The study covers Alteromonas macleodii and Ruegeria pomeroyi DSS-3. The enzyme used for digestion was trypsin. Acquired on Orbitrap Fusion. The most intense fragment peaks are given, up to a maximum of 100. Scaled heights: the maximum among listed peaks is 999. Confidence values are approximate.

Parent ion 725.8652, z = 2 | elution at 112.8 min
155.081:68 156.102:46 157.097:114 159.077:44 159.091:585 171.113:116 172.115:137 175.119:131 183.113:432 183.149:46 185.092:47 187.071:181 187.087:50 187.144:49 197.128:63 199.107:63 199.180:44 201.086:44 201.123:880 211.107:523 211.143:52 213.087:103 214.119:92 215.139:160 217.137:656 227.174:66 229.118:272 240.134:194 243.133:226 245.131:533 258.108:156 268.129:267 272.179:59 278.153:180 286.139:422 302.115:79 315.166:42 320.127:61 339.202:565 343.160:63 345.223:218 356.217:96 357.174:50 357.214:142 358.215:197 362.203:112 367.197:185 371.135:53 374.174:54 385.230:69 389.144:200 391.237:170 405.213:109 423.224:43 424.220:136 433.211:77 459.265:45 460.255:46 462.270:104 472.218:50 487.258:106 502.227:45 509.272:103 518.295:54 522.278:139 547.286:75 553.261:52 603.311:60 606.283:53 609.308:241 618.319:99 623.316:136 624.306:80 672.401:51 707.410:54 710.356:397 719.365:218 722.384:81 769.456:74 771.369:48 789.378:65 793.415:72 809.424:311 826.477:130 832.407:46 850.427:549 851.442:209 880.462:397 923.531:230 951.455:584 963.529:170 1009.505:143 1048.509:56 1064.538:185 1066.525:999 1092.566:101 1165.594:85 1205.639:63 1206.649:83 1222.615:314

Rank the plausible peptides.
EVGVGEAVTSMLMK
Confidence: firm

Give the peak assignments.
* 278.153 = y2
* 391.237 = y3
* 522.278 = y4
* 609.308 = y5
* 710.356 = y6
* 809.424 = y7
* 405.213 = y7(2+)
* 880.462 = y8
* 1009.505 = y9
* 1066.525 = y10
* 1165.594 = y11
* 1222.615 = y12
* 229.118 = b2
* 286.139 = b3
* 1048.509 = y10-18
* 211.107 = b2-18
* 268.129 = b3-18
* 367.197 = b4-18
* 424.220 = b5-18
* 553.261 = b6-18
* 201.123 = a2
* 214.119 = internal-GVG
* 258.108 = internal-GEA
* 302.115 = internal-TSM-18
* 320.127 = internal-TSM
* 343.160 = internal-GVGE
* 357.174 = internal-VGEA
* 433.211 = internal-TSML
Likely interfering peptide: MLLEIGAVNFNTK/2 at m/z 725.39, with b2 245.131, b3 358.215, y3 362.203, b4 487.258, y4 509.272, y5 623.316, y6 722.384, y7 793.415, y9 963.529, y10 1092.566